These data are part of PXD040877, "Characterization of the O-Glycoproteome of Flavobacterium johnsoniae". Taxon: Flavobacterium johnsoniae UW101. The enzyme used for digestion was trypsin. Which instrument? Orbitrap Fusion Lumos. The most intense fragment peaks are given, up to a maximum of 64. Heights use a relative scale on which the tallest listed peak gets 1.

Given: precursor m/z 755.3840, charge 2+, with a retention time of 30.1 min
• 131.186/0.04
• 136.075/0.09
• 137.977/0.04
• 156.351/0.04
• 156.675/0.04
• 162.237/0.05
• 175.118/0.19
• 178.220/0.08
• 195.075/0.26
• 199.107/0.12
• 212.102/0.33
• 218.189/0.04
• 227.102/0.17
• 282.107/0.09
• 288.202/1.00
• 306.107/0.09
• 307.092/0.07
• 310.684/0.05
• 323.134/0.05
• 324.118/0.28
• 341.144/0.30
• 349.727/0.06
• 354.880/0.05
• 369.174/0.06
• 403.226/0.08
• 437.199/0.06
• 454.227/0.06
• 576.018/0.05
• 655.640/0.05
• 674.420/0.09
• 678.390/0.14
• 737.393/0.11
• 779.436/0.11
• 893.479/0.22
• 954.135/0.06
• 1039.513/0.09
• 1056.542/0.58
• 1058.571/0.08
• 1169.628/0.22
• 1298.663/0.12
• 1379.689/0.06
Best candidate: NPEIYNTFKDIR, probability 0.99
Modified residues: none; Formula: C68H104N18O21; Theoretical neutral mass: 1508.7623 Da; Backbone bonds with an ion: 9 of 11; Protein: Trans-aconitate 2-methyltransferase (Fjoh_3939, A5FCX3); Protein positions: 4-15; Specificity: one end was not made by the enzyme
Fragment matches:
y1 175.118
y2 288.202
y3 403.226
y5 678.390
y6 779.436
y7 893.479
y8 1056.542
y9 1169.628
y10 1298.663
b2 212.102
b3 341.144
b4 454.227
y8-NH3 1039.513
b2-NH3 195.075
b3-H2O 323.134
b3-NH3 324.118
b4-NH3 437.199
internal-PE-CO 199.107
internal-PE 227.102
imm(Y) 136.075